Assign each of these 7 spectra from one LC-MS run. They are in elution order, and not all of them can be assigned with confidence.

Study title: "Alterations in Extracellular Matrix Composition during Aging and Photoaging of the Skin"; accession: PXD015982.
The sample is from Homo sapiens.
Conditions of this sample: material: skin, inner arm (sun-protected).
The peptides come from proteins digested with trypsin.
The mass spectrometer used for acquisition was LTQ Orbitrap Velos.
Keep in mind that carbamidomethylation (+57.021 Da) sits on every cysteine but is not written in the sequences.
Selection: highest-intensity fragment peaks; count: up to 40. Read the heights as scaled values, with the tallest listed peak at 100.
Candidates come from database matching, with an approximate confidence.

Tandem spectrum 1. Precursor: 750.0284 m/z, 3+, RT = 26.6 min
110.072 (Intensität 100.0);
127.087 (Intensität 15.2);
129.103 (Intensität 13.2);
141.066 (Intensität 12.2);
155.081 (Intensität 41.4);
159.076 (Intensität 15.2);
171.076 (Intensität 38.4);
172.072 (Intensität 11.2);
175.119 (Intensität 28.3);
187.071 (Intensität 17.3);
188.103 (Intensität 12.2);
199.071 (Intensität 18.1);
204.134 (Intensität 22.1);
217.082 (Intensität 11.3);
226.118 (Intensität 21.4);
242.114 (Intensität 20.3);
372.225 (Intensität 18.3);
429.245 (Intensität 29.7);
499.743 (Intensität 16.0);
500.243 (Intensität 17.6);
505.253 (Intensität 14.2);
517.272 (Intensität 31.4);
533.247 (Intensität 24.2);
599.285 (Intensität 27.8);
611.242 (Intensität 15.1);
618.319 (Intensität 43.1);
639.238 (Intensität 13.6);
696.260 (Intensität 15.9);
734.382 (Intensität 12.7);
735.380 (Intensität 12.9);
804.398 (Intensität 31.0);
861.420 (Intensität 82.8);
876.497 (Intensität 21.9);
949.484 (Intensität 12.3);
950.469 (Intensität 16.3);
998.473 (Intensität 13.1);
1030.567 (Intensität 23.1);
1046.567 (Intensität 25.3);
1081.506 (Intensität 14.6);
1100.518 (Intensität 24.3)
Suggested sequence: GENGSP[Oxidation]GAP[Oxidation]GAPGHPGPPGPVGPAGK
Confidence in the match: less likely
Runners-up: GENGSP[Oxidation]GAPGAP[Oxidation]GHPGPPGPVGPAGK [less likely]; GENGSPGAP[Oxidation]GAP[Oxidation]GHPGPPGPVGPAGK [less likely]; GENGSP[Oxidation]GAPGAPGHP[Oxidation]GPPGPVGPAGK [less likely]
The doubt is over which residue is modified.
Observed mass: 2247.063 Da
Peak identities, taking the likeliest candidate:
- 110.072: Imm-H
- 129.103: y(1)-H2O
- 159.076: a(2)
- 187.071: b(2)
- 204.134: y(2)
- 226.118: int GAP
- 242.114: int P[Oxidation]GA
- 372.225: y(4)
- 429.245: y(5)
- 533.247: int P[Oxidation]GAPGH
- 876.497: y(10)
- 1030.567: y(12)

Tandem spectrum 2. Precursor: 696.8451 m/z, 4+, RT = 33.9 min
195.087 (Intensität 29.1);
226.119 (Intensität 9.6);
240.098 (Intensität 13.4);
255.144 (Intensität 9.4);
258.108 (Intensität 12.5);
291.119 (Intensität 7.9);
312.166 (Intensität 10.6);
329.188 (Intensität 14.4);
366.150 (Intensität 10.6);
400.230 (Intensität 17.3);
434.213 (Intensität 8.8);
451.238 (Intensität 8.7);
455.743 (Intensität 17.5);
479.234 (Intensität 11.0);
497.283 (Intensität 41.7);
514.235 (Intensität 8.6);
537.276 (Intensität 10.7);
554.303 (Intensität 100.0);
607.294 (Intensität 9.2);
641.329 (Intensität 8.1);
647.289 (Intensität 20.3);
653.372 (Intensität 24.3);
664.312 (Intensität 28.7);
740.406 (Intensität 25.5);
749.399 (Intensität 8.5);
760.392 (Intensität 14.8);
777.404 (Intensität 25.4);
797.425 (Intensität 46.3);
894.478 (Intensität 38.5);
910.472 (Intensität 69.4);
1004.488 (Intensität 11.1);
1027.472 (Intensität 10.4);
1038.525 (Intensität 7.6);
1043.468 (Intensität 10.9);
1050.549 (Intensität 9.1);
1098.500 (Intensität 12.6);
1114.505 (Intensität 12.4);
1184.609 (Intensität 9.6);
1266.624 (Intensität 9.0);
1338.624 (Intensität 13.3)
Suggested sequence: GHNGLQGLPGIAGHHGDQGAP[Oxidation]GSVGPAGPR
Confidence in the match: highly likely
Modified residues: oxidation on P21
Matched intensity: 80%
Source protein: Collagen alpha-2(I) chain (COL1A2, P08123)
Observed mass: 2783.351 Da
Peak identities:
- 195.087: b(2)
- 226.119: int GPA
- 240.098: int P[Oxidation]GS-H2O
- 255.144: y(2)-NH3
- 258.108: int P[Oxidation]GS
- 291.119: b(3)-H2O
- 312.166: y(3)-NH3
- 329.188: y(3)
- 366.150: b(4)
- 400.230: y(4)
- 451.238: a(5)
- 455.743: y(10)++
- 479.234: b(5)
- 497.283: y(5)
- 537.276: y(6)-NH3
- 554.303: y(6)
- 607.294: b(6)
- 647.289: b(7)-NH3
- 653.372: y(7)
- 664.312: b(7)
- 740.406: y(8)
- 749.399: a(8)
- 777.404: b(8)
- 797.425: y(9)
- 910.472: y(10)
- 1004.488: y(22)++
- 1038.525: y(12)
- 1338.624: y(15)

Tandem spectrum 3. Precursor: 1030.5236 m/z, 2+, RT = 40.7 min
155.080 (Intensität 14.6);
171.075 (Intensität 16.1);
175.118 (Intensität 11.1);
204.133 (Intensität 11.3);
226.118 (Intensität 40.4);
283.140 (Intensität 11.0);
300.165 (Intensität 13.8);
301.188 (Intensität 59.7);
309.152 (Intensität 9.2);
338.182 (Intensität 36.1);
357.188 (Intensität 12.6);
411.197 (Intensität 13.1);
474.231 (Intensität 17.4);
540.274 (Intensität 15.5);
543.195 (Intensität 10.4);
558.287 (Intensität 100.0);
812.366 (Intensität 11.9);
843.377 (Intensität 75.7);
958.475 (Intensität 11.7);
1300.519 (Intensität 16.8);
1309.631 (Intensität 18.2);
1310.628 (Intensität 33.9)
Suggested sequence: GLLGPQGQPGAAGIP[Oxidation]GDP[Oxidation]GSPGK
Confidence in the match: less likely
Observed mass: 2059.033 Da
Peak identities:
- 155.080: int GP
- 171.075: int P[Oxidation]G
- 204.133: y(2)
- 226.118: int PQ
- 283.140: int GPQ
- 301.188: y(3)
- 411.197: int PQGQ
- 540.274: y(6)-H2O
- 558.287: y(6)
- 843.377: y(9)
- 1309.631: y(15)

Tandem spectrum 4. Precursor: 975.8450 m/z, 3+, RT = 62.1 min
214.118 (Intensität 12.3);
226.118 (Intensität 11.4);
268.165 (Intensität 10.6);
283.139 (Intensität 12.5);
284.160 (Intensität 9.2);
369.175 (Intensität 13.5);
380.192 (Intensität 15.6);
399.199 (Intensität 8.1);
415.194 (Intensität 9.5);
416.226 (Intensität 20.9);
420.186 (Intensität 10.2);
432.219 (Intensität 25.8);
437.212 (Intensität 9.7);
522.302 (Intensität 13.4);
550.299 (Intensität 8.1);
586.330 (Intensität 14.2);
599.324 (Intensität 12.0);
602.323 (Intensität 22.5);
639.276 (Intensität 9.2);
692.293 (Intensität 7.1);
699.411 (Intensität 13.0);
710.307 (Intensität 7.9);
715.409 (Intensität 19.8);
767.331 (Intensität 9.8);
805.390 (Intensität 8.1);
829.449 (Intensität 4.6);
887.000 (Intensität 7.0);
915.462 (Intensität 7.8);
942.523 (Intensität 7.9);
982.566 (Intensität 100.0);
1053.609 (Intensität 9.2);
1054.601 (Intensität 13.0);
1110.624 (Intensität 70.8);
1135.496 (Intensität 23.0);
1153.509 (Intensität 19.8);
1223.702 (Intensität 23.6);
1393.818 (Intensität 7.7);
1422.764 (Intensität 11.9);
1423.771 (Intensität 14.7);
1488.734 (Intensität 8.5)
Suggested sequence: GPSGEAGTAGPP[Oxidation]GTPGPQGLLGAPGILGLP[Oxidation]GSR
Confidence in the match: less likely
Runners-up: GPSGEAGTAGPP[Oxidation]GTPGPQGLLGAP[Oxidation]GILGLPGSR [less likely]
The doubt is over which residue is modified.
Observed mass: 2924.513 Da
Peak identities, taking the likeliest candidate:
- 214.118: a(3)
- 226.118: int PQ
- 268.165: int PGI
- 283.139: int GPQ
- 284.160: int GLP[Oxidation]
- 369.175: int PP[Oxidation]GT
- 380.192: int PGPQ
- 415.194: y(4)-NH3
- 432.219: y(4)
- 437.212: int PGPQG
- 550.299: int PGPQGL
- 602.323: y(6)
- 639.276: b(8)-H2O
- 710.307: b(9)-H2O
- 715.409: y(7)
- 767.331: b(10)-H2O
- 887.000: y(19)++
- 982.566: y(10)
- 1053.609: y(11)
- 1110.624: y(12)
- 1135.496: b(14)-H2O
- 1153.509: b(14)
- 1223.702: y(13)
- 1393.818: y(15)

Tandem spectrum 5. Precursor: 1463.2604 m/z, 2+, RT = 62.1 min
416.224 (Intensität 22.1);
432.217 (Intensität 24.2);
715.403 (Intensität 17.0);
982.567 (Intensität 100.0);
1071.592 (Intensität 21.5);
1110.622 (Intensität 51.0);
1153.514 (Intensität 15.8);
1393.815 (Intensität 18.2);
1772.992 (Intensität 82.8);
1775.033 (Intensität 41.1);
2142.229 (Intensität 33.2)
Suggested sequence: GPSGEAGTAGPP[Oxidation]GTPGPQGLLGAPGILGLP[Oxidation]GSR
Confidence in the match: less likely
Observed mass: 2924.506 Da
Peak identities:
- 432.217: y(4)
- 715.403: y(7)
- 982.567: y(10)
- 1110.622: y(12)
- 1153.514: b(14)
- 1393.815: y(15)
- 1772.992: y(19)

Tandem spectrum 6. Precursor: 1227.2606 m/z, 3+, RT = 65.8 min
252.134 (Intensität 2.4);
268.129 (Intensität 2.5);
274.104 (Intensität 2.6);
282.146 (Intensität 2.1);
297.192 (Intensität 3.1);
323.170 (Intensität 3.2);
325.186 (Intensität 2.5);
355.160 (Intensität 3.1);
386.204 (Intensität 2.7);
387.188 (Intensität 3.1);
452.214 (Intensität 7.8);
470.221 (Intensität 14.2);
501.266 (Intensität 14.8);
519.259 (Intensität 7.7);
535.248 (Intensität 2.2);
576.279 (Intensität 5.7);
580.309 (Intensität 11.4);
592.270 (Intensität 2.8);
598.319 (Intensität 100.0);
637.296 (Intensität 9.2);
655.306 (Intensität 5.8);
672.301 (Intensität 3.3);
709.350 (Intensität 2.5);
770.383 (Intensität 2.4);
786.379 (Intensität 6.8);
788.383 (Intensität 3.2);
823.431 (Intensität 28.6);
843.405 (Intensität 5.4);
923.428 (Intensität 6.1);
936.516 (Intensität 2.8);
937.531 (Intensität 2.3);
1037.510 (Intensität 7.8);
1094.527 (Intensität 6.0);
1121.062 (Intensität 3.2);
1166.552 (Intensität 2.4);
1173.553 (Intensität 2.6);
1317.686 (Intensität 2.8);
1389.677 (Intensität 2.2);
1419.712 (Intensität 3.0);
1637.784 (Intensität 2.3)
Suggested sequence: TGDAGPVGPP[Oxidation]GPPGPP[Oxidation]GPPGPPSAGFDFSFLPQPPQEK
Confidence in the match: less likely
Runners-up: TGDAGPVGPP[Oxidation]GPPGPPGPP[Oxidation]GPPSAGFDFSFLPQPPQEK [less likely]; TGDAGPVGPPGPP[Oxidation]GPP[Oxidation]GPPGPPSAGFDFSFLPQPPQEK [less likely]; TGDAGPVGPPGPP[Oxidation]GPPGPP[Oxidation]GPPSAGFDFSFLPQPPQEK [less likely]
The doubt is over which residue is modified.
Observed mass: 3678.760 Da
Peak identities, taking the likeliest candidate:
- 252.134: int GPP
- 268.129: int GPP[Oxidation]
- 274.104: b(3)
- 282.146: int PPS
- 323.170: int PQP
- 325.186: int AGPV
- 355.160: int PQE
- 386.204: y(3)-H2O
- 387.188: y(3)-NH3
- 452.214: int PPQE
- 501.266: y(4)
- 519.259: int PP[Oxidation]GPPG
- 580.309: y(5)-H2O
- 598.319: y(5)
- 637.296: b(8)-H2O
- 655.306: b(8)
- 709.350: y(6)-NH3
- 823.431: y(7)
- 936.516: y(8)
- 1173.553: b(14)
- 1317.686: y(11)

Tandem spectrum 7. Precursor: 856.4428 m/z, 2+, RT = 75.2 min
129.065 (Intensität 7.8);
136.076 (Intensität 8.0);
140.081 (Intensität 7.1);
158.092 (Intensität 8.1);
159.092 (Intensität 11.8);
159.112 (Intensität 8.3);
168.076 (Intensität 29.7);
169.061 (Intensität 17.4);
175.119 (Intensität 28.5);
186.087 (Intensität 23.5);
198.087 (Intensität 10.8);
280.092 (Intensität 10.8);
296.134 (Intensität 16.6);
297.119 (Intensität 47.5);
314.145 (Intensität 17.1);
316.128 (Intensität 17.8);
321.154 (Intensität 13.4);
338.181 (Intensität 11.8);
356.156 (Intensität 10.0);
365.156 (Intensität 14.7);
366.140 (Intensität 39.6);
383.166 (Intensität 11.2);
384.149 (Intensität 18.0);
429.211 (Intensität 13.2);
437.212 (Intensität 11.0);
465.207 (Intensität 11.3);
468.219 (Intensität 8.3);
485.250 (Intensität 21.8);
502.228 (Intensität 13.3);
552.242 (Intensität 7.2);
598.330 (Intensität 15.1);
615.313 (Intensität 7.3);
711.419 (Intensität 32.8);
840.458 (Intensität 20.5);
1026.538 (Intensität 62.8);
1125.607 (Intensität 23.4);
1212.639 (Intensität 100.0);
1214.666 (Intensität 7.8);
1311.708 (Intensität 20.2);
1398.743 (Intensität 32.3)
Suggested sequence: QGQSVSVWELLFYR
Confidence in the match: almost certain
Modified residues: none
Matched intensity: 81%
Source protein: Epiplakin (EPPK1, P58107)
Observed mass: 1710.871 Da
Cleavage: one end was not made by the enzyme
Peak identities:
- 136.076: Imm-Y
- 158.092: a(2)
- 159.092: Imm-W
- 168.076: b(2)-H2O
- 169.061: b(2)-NH3
- 175.119: y(1)
- 186.087: b(2)
- 296.134: b(3)-H2O
- 297.119: b(3)-NH3
- 314.145: b(3)
- 316.128: int WE
- 321.154: y(2)-NH3
- 338.181: y(2)
- 383.166: b(4)-H2O
- 384.149: b(4)-NH3
- 429.211: int WEL
- 468.219: y(3)-NH3
- 485.250: y(3)
- 502.228: int SVWE
- 598.330: y(4)
- 711.419: y(5)
- 840.458: y(6)
- 1026.538: y(7)
- 1125.607: y(8)
- 1212.639: y(9)
- 1311.708: y(10)
- 1398.743: y(11)